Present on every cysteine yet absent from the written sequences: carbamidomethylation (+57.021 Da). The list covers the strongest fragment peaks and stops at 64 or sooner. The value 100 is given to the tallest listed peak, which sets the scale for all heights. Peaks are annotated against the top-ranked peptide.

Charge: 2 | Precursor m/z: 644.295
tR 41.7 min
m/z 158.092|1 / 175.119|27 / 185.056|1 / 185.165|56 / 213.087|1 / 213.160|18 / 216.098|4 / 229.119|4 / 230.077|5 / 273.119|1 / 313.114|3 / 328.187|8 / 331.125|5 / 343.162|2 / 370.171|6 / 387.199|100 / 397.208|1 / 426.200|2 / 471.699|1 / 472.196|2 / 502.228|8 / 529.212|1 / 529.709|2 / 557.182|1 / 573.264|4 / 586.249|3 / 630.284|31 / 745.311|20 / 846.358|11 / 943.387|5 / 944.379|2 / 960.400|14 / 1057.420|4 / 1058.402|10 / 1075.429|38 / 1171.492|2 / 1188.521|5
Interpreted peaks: y1 +R at 175.119; y3 +PD at 387.199; y4 +D at 502.228; y5 +A at 573.264; y6 +G at 630.284; y7 +D at 745.311; y8 +T at 846.358; y9 +N at 960.400; y10 +D at 1075.429; y11 +L at 1188.521; b2 +VL at 213.160; b3 +D at 328.187; y1-NH3 at 158.092; y2-NH3 at 273.119; y3-NH3 at 370.171; y9-H2O++ at 471.699; y9-NH3++ at 472.196; y10-H2O at 1057.420; y10-NH3 at 1058.402; y10-H2O++ at 529.212; y10-NH3++ at 529.709; y11-NH3 at 1171.492; y11-NH3++ at 586.249; a2 at 185.165; int(DP) at 213.087; int(NT) at 216.098; int(LD) at 229.119; int(DN) at 230.077; int(DNT-H2O) at 313.114; int(DNT) at 331.125; int(LDN) at 343.162
Top candidate: VLDNTDGADPDR
Estimated confidence: 99%
Modifications: none; Precursor neutral mass: 1286.575 Da

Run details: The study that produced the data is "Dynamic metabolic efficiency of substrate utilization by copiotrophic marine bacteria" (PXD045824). Species in the dataset: Alteromonas macleodii and Ruegeria pomeroyi DSS-3. Conditions of this sample: strain: DSS-3; material: cells; medium: acetate. Peptides were generated by digestion with trypsin. Instrument of acquisition: Orbitrap Fusion.